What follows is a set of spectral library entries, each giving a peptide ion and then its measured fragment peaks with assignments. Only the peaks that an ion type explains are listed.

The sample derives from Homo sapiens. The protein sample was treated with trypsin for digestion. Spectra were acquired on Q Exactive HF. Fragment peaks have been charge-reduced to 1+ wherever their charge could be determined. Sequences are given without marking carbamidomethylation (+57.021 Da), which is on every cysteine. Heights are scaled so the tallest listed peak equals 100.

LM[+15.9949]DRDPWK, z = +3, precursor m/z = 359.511
129.1024 ... 52 [y_1-H2O]
130.0864 ... 33 [y_1-NH3]
147.1129 ... 46 [y_1]
159.0918 ... 26 [W immonium]
333.1922 ... 22 [y_2]
387.1621 ... 27 [internal DRD]
430.2450 ... 100 [y_3]
534.1980 ... 84 [internal M[+15.9949]DRD]
583.2830 ... 16 [b_5-CH4SO]
647.2821 ... 23 [b_5]
816.3998 ... 25 [y_6]
899.4375 ... 52 [y_7-CH4SO]
963.4354 ... 47 [y_7]
1076.5189 ... 11 [precursor]
Confidence: 0.99

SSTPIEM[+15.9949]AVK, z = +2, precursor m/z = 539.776
102.0554 ... 3 [E immonium]
129.1024 ... 14 [y_1-H2O]
130.0864 ... 6 [y_1-NH3]
147.0764 ... 5 [a_2]
147.1128 ... 11 [y_1]
157.0609 ... 4 [b_2-H2O]
171.1129 ... 2 [internal AV]
175.0714 ... 5 [b_2]
183.1493 ... 7 [internal PI-CO]
211.1441 ... 3 [internal PI]
258.1085 ... 14 [b_3-H2O]
340.1869 ... 2 [internal PIE]
464.2530 ... 2 [y_4]
529.2982 ... 3 [y_5-CH4SO]
558.2593 ... 4 [internal PIEM[+15.9949]A]
593.2968 ... 14 [y_5]
642.3821 ... 4 [y_6-CH4SO]
657.3280 ... 6 [internal PIEM[+15.9949]AV]
706.3807 ... 13 [y_6]
739.4349 ... 35 [y_7-CH4SO]
803.4332 ... 100 [y_7]
886.4703 ... 24 [y_8-H2O]
904.4810 ... 11 [y_8]
Confidence: 0.99